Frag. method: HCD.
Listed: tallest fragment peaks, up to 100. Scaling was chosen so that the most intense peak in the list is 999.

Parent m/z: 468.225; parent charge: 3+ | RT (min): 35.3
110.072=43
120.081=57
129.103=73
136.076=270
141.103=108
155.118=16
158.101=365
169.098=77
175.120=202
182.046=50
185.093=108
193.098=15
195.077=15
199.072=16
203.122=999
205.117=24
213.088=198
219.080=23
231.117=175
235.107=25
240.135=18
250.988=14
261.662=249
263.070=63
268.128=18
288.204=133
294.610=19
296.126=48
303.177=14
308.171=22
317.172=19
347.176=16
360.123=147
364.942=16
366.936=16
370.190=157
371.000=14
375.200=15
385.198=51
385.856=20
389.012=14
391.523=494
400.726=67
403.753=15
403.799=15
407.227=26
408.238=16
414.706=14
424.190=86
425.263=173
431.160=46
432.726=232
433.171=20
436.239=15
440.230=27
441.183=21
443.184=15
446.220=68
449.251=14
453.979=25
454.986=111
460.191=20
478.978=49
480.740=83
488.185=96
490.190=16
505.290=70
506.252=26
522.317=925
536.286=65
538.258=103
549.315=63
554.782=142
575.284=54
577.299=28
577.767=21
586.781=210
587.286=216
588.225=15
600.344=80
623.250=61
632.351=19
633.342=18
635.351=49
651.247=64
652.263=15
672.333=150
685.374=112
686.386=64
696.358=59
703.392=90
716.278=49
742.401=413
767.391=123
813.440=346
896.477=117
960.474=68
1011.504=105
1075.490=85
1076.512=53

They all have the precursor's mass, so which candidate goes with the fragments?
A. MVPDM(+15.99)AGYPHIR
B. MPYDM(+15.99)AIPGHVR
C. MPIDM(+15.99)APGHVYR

Choice A (MVPDM(+15.99)AGYPHIR). Ion types: b and y; matched: 14 for A, 4 for B and 1 for C.

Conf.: secure
Identified fragments: 175.120: y1; 288.204: y2; 425.263: y3; 522.317: y4; 261.662: y4^2; 685.374: y5; 742.401: y6; 813.440: y7; 407.227: y7^2; 960.474: y8; 480.740: y8^2; 538.258: y9^2; 586.781: y10^2; 391.523: y10^3; 231.117: b2; 408.238: y3-17; 505.290: y4-17; 896.477: y8-64; 1011.504: y9-64; 506.252: y9-64^2; 554.782: y10-64^2; 203.122: a2; 185.093: internal-PD-28; 213.088: internal-PD; 219.080: internal-M(+15.99)A; 263.070: internal-DM(+15.99); 360.123: internal-PDM(+15.99); 431.160: internal-PDM(+15.99)A; 488.185: internal-PDM(+15.99)AG; 651.247: internal-PDM(+15.99)AGY; 110.072: immonium H; 136.076: immonium Y; 587.286: y10^2 M+1